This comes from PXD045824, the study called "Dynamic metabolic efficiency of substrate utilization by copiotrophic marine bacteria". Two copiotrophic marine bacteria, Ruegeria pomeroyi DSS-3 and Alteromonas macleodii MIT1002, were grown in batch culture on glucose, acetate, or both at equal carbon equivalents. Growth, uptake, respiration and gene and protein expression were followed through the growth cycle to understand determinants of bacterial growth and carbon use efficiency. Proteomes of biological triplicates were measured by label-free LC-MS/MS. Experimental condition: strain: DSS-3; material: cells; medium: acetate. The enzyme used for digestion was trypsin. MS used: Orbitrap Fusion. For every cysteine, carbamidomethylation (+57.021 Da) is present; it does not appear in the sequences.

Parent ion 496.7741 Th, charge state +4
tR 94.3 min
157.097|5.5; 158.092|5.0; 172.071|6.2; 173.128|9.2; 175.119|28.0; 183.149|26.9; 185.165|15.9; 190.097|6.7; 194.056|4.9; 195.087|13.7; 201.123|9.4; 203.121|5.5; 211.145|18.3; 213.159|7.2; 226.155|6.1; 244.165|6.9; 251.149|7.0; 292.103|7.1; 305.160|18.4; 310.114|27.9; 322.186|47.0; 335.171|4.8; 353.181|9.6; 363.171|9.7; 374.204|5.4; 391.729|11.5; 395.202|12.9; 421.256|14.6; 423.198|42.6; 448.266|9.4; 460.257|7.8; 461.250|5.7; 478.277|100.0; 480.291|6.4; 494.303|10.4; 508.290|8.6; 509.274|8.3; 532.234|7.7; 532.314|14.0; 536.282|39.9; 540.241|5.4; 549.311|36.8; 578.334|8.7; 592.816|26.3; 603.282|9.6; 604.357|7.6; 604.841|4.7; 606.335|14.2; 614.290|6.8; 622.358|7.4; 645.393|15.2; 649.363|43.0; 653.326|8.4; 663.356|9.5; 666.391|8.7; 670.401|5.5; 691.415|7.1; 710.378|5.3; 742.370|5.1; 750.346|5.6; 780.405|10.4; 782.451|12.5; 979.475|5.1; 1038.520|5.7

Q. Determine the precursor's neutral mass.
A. By the relation M = (m/z − 1.00728) × 4, M is 1983.067 Da.

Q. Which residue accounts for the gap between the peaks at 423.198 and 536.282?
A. Gap 113.084: leucine or isoleucine (L/I), residue mass 113.084.

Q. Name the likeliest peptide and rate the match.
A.
1. HGDIILKPLYGNGGAGVFR | 99%

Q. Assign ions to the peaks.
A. [(478.28, "y4"), (322.19, "y2"), (649.36, "b6"), (423.20, "b4"), (536.28, "b5"), (549.31, "y5"), (175.12, "y1"), (310.11, "b3"), (183.15, "int PL-CO"), (305.16, "y2-NH3"), (211.15, "int PL"), (421.26, "y3"), (606.34, "y6"), (195.09, "b2"), (395.20, "a4"), (494.30, "b9^2+"), (663.36, "y7"), (508.29, "a5"), (460.26, "b13^3+"), (292.10, "b3-H2O"), (172.07, "int GN"), (226.16, "int KP"), (461.25, "y4-NH3"), (157.10, "int GV"), (374.20, "int PLY"), (158.09, "y1-NH3")]

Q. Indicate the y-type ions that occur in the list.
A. y1, y2, y3, y4, y5, y6 and y7.

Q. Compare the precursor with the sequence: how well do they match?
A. Calc. m/z 496.7745, error -0.9 ppm.

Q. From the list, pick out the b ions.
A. b2, b3, b4, b5, b6, b9 and b13.

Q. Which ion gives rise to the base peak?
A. That's y4 at m/z 478.277, in other words the last 4 residues (GVFR), charge 1+.